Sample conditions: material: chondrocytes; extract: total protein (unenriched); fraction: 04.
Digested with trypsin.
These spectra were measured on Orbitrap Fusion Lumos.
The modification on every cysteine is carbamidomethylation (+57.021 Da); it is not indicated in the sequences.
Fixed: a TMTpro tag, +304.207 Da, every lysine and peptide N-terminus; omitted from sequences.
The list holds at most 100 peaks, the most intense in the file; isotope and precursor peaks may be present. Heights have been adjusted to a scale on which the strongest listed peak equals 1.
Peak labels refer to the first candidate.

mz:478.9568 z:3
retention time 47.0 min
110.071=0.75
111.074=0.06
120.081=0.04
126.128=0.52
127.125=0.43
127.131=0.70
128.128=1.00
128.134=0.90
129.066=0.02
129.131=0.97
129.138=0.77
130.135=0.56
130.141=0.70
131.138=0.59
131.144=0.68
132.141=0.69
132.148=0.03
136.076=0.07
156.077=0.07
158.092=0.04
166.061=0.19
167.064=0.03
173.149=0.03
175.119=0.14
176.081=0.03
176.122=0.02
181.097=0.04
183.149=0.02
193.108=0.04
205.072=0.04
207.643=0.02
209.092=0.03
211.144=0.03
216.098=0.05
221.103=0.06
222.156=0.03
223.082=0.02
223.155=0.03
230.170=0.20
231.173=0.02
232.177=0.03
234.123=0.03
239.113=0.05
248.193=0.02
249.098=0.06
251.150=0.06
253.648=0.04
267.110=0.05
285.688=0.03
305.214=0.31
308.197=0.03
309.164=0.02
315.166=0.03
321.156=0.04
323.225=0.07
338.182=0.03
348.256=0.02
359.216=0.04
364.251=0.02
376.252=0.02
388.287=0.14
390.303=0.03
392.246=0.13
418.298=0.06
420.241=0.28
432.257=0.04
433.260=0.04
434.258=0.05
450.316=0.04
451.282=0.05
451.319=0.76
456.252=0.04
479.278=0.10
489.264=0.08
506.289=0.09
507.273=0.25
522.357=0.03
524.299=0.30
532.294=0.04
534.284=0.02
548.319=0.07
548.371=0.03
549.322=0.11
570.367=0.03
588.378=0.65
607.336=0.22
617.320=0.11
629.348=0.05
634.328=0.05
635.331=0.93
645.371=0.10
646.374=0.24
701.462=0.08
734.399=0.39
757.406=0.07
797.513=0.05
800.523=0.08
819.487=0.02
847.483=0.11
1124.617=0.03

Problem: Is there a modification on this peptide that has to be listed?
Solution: No, none.

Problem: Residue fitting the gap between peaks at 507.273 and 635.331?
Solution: The spacing of 128.058 matches glutamine (Q), whose residue mass is 128.059.

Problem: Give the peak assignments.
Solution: 451.319 -> y1 | 588.378 -> y2 | 701.462 -> y3 | 800.523 -> y4 | 420.241 -> b1 | 507.273 -> b2 | 635.331 -> b3 | 734.399 -> b4 | 847.483 -> b5 | 570.367 -> y2-H2O | 489.264 -> b2-H2O | 617.320 -> b3-H2O | 392.246 -> a1 | 607.336 -> a3 | 819.487 -> a5 | 216.098 -> int SQ | 223.155 -> int LH-CO | 251.150 -> int LH | 315.166 -> int SQV | 110.071 -> H immonium | 305.214 -> intact tag | 126.128 -> reporter | 127.125 -> reporter | 127.131 -> reporter | 128.128 -> reporter | 128.134 -> reporter | 129.131 -> reporter | 129.138 -> reporter | 130.135 -> reporter | 130.141 -> reporter | 131.138 -> reporter | 131.144 -> reporter | 132.141 -> reporter | 132.148 -> reporter | 111.074 -> H immonium isotope

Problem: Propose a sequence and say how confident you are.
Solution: DSQVLHK 0.98